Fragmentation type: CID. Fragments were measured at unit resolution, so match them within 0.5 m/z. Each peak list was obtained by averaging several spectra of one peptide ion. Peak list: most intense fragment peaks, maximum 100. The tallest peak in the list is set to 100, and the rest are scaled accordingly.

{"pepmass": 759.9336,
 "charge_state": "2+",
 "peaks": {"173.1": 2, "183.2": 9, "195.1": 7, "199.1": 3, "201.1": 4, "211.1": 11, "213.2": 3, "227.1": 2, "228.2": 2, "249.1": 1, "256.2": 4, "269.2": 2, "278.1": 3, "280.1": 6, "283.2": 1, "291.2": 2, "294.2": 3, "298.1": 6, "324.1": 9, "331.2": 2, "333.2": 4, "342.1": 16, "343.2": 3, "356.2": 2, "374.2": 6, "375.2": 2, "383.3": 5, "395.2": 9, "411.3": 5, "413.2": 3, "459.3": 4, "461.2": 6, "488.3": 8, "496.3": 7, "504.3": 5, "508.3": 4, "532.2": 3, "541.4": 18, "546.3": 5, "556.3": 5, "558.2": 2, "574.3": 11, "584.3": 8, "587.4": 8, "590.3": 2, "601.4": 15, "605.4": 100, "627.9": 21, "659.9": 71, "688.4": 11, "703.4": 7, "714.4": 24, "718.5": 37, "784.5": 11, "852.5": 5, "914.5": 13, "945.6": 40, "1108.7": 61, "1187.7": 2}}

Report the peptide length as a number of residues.
The peptide is 13 residues long.

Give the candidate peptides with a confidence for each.
LSPIYNLIPLTM(+15.99)K
Posterior probability: 99%

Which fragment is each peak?
y2 = 294.2; y3 = 395.2; y4 = 508.3; y5 = 605.4; y6 = 718.5; y8 = 945.6; y9 = 1108.7; y11++ = 659.9; y12++ = 703.4; b2 = 201.1; b3 = 298.1; b4 = 411.3; b5 = 574.3; b6 = 688.4; b8 = 914.5; y5-H2O = 587.4; b2-H2O = 183.2; b3-H2O = 280.1; b5-H2O = 556.3; b7-NH3 = 784.5; a2 = 173.1; a4 = 383.3; a5 = 546.3

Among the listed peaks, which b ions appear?
b2, b3, b4, b5, b6 and b8.

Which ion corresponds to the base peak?
Assignment for m/z 605.4: y5, i.e. the last 5 residues (PLTMK), charge 1+.

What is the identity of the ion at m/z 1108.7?
The peak at m/z 1108.7 belongs to y9, i.e. the last 9 residues (YNLIPLTMK), charge 1+.